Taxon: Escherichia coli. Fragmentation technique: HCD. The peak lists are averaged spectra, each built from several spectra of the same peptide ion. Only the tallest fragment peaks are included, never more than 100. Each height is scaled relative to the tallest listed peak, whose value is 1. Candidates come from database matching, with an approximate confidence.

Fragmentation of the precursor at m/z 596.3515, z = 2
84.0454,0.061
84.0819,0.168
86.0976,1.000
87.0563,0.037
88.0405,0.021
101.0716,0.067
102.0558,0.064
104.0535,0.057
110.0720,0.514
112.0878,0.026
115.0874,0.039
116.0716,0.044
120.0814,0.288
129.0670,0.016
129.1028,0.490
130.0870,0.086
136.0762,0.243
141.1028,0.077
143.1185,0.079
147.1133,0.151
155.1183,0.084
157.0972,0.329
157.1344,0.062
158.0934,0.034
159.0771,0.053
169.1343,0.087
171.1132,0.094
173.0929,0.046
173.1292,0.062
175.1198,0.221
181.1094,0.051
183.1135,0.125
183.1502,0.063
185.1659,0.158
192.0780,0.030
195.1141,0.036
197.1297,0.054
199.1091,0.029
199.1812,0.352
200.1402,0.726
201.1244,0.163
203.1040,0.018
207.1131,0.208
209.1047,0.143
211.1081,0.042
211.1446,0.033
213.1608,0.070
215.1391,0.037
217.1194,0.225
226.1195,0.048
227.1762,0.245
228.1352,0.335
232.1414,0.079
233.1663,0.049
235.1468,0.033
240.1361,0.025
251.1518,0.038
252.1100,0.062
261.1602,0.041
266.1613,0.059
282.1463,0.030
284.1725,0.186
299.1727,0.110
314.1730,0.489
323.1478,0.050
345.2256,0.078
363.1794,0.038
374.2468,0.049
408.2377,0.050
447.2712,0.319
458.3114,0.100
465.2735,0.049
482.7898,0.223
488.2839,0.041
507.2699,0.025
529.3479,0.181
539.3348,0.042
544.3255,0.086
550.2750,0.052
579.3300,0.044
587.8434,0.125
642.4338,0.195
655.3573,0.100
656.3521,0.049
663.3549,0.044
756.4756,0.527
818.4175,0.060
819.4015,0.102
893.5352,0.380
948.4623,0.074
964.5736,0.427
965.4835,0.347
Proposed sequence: NIAHNLALLGR
Assignment confidence: 99%
PTMs: none | Elemental formula: C52H90N18O14 | Theoretical neutral mass: 1190.6884 Da | Explained intensity: 54% | Taxon: Escherichia coli
Fragment assignments: y1 at 175.1198 | y2 at 232.1414 | y3 at 345.2256 | y4 at 458.3114 | y5 at 529.3479 | y6 at 642.4338 | y7 at 756.4756 | y8 at 893.5352 | y8++ at 447.2712 | y9 at 964.5736 | y9++ at 482.7898 | y10++ at 539.3348 | b2 at 228.1352 | b3 at 299.1727 | b5 at 550.2750 | b6 at 663.3549 | y1-NH3 at 158.0934 | b2-NH3 at 211.1081 | b3-NH3 at 282.1463 | a1 at 87.0563 | a2 at 200.1402 | precursor-NH3++ at 587.8434 | int LG-CO at 143.1185 | int LG at 171.1132 | int AH-CO at 181.1094 | int LL-CO at 199.1812 | int AH at 209.1047 | int LL at 227.1762 | int HN at 252.1100 | int AHN at 323.1478 | L/I immonium at 86.0976 | H immonium at 110.0720 | R-NH3 immonium at 112.0878